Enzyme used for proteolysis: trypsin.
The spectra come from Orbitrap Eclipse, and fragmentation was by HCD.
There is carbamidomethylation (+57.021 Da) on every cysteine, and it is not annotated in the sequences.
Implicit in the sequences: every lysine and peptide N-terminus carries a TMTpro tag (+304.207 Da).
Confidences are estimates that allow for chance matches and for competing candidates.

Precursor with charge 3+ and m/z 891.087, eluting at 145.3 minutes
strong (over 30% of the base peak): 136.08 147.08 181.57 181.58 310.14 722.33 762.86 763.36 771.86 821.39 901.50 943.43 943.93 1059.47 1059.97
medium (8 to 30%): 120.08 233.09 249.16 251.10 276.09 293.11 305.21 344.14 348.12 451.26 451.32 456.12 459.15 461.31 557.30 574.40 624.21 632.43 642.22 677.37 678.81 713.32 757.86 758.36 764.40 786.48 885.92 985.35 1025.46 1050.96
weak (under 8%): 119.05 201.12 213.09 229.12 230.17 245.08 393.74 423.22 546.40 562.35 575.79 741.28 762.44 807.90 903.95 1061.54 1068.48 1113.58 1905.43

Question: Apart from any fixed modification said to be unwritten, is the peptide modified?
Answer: Yes. To be listed: phosphorylation on Y8.

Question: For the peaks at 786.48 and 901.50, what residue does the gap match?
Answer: Here the gap is 115.02, a match for aspartate (D) with its residue mass of 115.03.

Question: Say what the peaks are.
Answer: y1 +Q (147.08) | y2 +Y (310.14) | y3 +L (423.22) | b1 +R (461.31) | b2 +I (574.40) | b4 +PD (786.48) | b4(2+) (393.74) | b5 +D (901.50) | b5(2+) (451.26) | b7 +PD (1113.58) | b7(2+) (557.30) | b8(2+) +Y[Phospho] (678.81) | b9(2+) +S (722.33) | b10(2+) +V (771.86) | b11(2+) +V (821.39) | b12(2+) +E (885.92) | b13(2+) +D (943.43) | b15(2+) +YS (1068.48) | y2-NH3 (293.11) | b9-H2O(2+) (713.32) | b10-H2O(2+) (762.86) | b15-H2O(2+) (1059.47) | b15-NH3(2+) (1059.97) | a2 (546.40) | int. SL (201.12) | int. PD (213.09) | int. VE (229.12) | int. YS-H2O (233.09) | int. ED (245.08) | int. YS (251.10) | int. VED (344.14) | int. PDY[Phospho] (456.12) | int. PDY[Phospho]SV (642.22) | int. PDY[Phospho]SVV (741.28) | imm(Y) (136.08) | cleaved tag (305.21) | b10-H2O(2+)+i (763.36) | b13(2+)+i (943.93)

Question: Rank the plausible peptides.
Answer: {"RIPDDPDY[Phospho]SVVEDYSLLYQ": "99%"}